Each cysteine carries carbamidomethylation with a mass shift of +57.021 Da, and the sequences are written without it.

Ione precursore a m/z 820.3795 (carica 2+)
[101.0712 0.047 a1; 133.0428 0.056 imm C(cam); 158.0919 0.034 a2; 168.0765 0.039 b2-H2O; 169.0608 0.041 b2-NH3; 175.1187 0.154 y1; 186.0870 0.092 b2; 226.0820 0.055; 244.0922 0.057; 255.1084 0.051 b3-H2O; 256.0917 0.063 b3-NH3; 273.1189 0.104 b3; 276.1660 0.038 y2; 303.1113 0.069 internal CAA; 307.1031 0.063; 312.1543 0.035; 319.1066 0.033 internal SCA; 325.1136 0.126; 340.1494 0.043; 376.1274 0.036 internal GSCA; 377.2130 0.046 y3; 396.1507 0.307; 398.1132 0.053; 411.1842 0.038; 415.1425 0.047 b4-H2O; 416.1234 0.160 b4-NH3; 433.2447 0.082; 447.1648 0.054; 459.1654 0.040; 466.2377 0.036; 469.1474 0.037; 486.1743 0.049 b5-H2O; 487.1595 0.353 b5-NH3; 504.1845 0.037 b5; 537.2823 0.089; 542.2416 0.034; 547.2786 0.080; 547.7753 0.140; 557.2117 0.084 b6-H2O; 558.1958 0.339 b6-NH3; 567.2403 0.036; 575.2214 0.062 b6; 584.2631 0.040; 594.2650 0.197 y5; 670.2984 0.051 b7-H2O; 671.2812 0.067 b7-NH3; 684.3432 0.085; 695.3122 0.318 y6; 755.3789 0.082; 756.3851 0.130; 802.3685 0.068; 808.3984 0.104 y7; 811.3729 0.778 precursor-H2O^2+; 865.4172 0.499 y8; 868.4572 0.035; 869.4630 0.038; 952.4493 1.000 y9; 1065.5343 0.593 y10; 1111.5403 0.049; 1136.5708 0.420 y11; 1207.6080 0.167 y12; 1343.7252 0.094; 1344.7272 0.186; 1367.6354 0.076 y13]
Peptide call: QGSCAALSGLTGCTTR
Conf.: almost certain
Modified residues: only the fixed ones
Calculated mass: 1638.7454 Da
Matched intensity: 74%
Bonds covered: 13 of 15
Taxon: Homo sapiens
Order not shown by the fragments: Q1-G2, G12-C13

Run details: The biological source of the sample is Homo sapiens. Recorded for this sample: material: colorectal tissue, microdissected cells (FFPE); clinical group: normal mucosa. Fragmentation was carried out by HCD.